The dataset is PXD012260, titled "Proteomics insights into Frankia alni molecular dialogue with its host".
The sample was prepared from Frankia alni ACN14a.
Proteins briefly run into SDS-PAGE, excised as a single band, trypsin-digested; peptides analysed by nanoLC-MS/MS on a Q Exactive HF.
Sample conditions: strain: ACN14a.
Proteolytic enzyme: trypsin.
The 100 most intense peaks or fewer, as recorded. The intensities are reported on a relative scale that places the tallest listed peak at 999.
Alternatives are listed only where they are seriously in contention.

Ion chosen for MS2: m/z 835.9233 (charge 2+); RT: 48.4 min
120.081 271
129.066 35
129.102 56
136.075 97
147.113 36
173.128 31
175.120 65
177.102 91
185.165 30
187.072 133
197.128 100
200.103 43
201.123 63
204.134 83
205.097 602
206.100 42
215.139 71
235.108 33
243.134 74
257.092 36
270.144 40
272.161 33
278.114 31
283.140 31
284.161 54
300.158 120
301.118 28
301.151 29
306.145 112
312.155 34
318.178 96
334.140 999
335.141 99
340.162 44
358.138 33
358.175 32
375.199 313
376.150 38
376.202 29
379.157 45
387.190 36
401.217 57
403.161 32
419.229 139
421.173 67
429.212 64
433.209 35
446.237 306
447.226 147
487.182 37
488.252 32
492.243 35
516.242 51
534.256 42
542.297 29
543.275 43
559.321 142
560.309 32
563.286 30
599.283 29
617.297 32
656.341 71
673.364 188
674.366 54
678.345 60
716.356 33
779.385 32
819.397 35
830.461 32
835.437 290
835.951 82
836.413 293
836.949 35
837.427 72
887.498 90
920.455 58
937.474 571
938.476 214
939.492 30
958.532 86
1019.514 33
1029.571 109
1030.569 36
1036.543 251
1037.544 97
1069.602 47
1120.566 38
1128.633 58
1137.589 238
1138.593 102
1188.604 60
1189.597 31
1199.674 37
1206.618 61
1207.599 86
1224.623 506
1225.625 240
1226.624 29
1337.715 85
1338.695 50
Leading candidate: FGEISTVTYNLAGNGK, high, 99%
Modified residues: none
Monoisotopic mass: 1669.8312 Da
Mass error: +0.5 ppm
Explained intensity: 74%
Cleavages seen: 13 of 15
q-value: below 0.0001
Source protein: Dihydrolipoyl dehydrogenase (lpdA, Q0RFF4)
Location: 365-380
Organism: Frankia alni
Measured neutral mass: 1669.832 Da
Peak assignments:
147.113: y1
204.134: y2
318.178: y3
375.199: y4
446.237: y5
559.321: y6
673.364: y7
937.474: y9
1036.543: y10
1137.589: y11
1224.623: y12
1337.715: y13
205.097: b2
334.140: b3
447.226: b4
534.256: b5
129.102: y1-H2O
301.151: y3-NH3
358.175: y4-NH3
542.297: y6-NH3
656.341: y7-NH3
819.397: y8-NH3
920.455: y9-NH3
1019.514: y10-NH3
1120.566: y11-NH3
1206.618: y12-H2O
429.212: b4-H2O
516.242: b5-H2O
617.297: b6-H2O
716.356: b7-H2O
1207.599: b11-H2O
177.102: a2
306.145: a3
419.229: a4
129.066: internal AG
173.128: internal IS-CO
187.072: internal GE
201.123: internal IS
215.139: internal EI-CO
243.134: internal EI
278.114: internal YN
300.158: internal GEI
387.190: internal GEIS
492.243: internal TYNL
120.081: F immonium
136.075: Y immonium
206.100: b2 isotope
335.141: b3 isotope
376.202: y4 isotope
674.366: y7 isotope
938.476: y9 isotope
1037.544: y10 isotope
1138.593: y11 isotope
1225.625: y12 isotope
1226.624: y12 2nd isotope
Likely interfering peptide: AVTEAAVAAGDVVVATAR [z=2] - y1 175.120, b3 272.161, b6 543.275, y9 887.498, y10 958.532, y11 1029.571, y12 1128.633, y13 1199.674